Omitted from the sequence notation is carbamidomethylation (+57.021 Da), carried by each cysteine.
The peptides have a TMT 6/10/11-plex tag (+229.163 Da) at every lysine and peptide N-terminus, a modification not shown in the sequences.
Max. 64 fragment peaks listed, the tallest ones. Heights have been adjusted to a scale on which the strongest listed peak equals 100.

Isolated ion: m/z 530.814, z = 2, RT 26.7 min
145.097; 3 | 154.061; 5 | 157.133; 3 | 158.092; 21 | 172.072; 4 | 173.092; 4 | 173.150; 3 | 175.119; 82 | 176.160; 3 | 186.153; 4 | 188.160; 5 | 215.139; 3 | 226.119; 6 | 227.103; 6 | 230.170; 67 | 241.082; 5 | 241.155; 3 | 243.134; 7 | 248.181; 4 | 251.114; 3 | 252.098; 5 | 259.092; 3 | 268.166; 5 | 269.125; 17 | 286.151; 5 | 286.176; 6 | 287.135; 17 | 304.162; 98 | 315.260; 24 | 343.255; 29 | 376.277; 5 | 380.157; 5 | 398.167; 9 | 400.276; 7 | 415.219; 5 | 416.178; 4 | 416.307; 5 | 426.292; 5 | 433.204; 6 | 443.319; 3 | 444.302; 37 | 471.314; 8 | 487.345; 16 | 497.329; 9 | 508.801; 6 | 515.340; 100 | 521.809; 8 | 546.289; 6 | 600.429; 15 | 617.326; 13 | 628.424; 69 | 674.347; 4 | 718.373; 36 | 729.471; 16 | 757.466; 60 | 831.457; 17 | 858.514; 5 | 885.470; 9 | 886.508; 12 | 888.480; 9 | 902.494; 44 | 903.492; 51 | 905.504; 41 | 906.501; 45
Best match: LTALEER (moderate); or ITALEER (very weak)
The sequence fits with Ile and with Leu.
Annotated peaks (first sequence): 515.340 -> b3; 304.162 -> y2; 175.119 -> y1; 628.424 -> b4; 230.170 -> whole tag; 757.466 -> b5; 444.302 -> b2; 718.373 -> y6; 343.255 -> b1; 315.260 -> a1; 158.092 -> y1-NH3; 287.135 -> y2-NH3; 729.471 -> a5; 487.345 -> a3; 600.429 -> a4; 617.326 -> y5; 886.508 -> b6; 497.329 -> b3-H2O; 521.809 -> precursor-H2O++; 243.134 -> internal LE; 546.289 -> y4; 433.204 -> y3; 286.176 -> internal TAL; 426.292 -> b2-H2O; 286.151 -> y2-H2O; 241.082 -> internal EE-H2O; 858.514 -> a6; 416.307 -> a2; 268.166 -> internal TAL-H2O; 415.219 -> internal TALE; 416.178 -> y3-NH3; 173.092 -> internal TA; 259.092 -> internal EE; 215.139 -> internal LE-CO; 145.097 -> internal TA-CO

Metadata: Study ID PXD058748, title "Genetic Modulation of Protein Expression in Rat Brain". Organism: Rattus norvegicus. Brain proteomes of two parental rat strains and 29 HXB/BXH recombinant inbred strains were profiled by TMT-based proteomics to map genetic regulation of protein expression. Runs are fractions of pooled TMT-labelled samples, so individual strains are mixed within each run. Sample conditions: material: whole brain. The proteins were cleaved with trypsin. Acquired on Orbitrap Fusion with HCD.